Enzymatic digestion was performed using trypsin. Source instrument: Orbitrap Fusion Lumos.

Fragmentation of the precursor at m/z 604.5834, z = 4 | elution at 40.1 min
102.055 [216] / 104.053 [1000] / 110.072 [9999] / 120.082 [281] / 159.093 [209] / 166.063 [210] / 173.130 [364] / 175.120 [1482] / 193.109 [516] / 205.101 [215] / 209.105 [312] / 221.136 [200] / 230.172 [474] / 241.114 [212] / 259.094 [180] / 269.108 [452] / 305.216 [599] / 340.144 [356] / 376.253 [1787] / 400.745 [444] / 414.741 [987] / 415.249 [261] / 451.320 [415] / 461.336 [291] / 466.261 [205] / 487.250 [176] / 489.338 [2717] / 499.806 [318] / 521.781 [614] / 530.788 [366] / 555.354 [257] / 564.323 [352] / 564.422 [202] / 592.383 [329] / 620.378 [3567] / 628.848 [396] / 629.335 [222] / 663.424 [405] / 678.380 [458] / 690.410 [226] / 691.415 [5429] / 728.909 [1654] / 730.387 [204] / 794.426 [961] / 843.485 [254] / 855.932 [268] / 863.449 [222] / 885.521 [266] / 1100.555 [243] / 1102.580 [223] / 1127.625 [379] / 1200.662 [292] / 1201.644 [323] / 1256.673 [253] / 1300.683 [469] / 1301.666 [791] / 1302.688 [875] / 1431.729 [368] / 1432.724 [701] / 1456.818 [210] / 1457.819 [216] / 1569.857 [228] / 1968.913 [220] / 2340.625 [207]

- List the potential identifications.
  [+304.2071]-AIMAHMTVEEIYK[+304.2071]DR [0.99]

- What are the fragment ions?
  102.055 is imm E | 104.053 is imm M | 110.072 is imm H | 175.120 is y1 | 209.105 is internal AH | 241.114 is internal HM-CO | 259.094 is internal EE | 269.108 is internal HM | 305.216 is whole tag | 340.144 is internal MAH | 376.253 is b1 | 414.741 is b5 2+ | 461.336 is a2 | 489.338 is b2 | 499.806 is y5 2+ | 521.781 is b7-H2O 2+ | 530.788 is b7 2+ | 564.323 is y6 2+ | 592.383 is a3 | 620.378 is b3 | 628.848 is y7 2+ | 663.424 is a4 | 678.380 is y8 2+ | 691.415 is b4 | 728.909 is y9 2+ | 794.426 is y10 2+ | 885.521 is y4 | 1127.625 is y6 | 1256.673 is y7 | 1456.818 is y9 | 1457.819 is y9 isotope | 1569.857 is y10-H2O

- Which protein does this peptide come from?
  Flotillin-1 (Flot1, O08917), residues 110 to 124 (not unique: other genes encoding it, 1).

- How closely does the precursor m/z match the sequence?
  The calculated m/z is 604.5810, so the error is +4.0 ppm.

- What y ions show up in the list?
  y1, y4, y5, y6, y7, y8, y9 and y10.

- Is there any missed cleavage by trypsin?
  1, located after K13.